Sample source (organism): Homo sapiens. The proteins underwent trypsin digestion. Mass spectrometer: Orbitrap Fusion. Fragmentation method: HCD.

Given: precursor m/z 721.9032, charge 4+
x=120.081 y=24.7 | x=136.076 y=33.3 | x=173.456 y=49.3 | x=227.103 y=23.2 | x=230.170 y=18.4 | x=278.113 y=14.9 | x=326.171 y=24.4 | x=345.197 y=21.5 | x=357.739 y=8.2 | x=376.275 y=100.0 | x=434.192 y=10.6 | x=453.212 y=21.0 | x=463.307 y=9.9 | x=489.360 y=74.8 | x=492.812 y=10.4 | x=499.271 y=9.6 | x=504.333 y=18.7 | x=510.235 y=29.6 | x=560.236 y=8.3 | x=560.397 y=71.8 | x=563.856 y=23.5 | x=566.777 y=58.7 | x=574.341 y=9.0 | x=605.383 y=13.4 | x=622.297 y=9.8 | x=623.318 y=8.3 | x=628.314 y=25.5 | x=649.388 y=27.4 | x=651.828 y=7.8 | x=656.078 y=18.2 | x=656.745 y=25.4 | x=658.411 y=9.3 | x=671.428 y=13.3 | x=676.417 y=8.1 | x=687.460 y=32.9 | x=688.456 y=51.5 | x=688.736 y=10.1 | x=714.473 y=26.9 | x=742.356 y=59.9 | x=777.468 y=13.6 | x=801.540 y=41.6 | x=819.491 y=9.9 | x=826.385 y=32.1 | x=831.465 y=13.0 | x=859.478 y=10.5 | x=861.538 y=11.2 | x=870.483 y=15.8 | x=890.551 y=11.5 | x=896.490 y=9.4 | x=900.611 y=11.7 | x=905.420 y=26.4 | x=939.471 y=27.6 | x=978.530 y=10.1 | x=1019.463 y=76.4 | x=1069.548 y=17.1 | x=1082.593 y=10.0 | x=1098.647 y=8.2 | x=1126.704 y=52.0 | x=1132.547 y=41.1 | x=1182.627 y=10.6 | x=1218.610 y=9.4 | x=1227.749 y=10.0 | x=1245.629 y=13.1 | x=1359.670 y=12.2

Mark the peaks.
y1 +K[+229.1629] at 376.275, y2 +L at 489.360, y3 +A at 560.397, y4 +Q at 688.456, y5 +L at 801.540, y6 +V at 900.611, y8 +PE at 1126.704, y8^2 at 563.856, y9 +T at 1227.749, b1 +[+229.1629]-D at 345.197, b3 +PG at 499.271, b4 +E at 628.314, b5 +N at 742.356, b6 +Y at 905.420, b7 +N at 1019.463, b8 +L at 1132.547, b9 +L at 1245.629, b11 +GG at 1359.670, y4-17 at 671.428, int. PE at 227.103, int. NY at 278.113, int. PEV at 326.171, imm. Y at 136.076, intact tag at 230.170

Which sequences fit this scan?
[+229.1629]-DPGENYNLLGGVAGATPEVLQALK[+229.1629] (confidence 99%)

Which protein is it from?
Arylsulfatase A (ARSA, P15289), residues 434 to 457.

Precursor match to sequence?
m/z (calc) = 721.9010; error = +3.1 ppm.

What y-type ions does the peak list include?
y1, y2, y3, y4, y5, y6, y8 and y9.

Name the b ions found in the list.
b1, b3, b4, b5, b6, b7, b8, b9 and b11.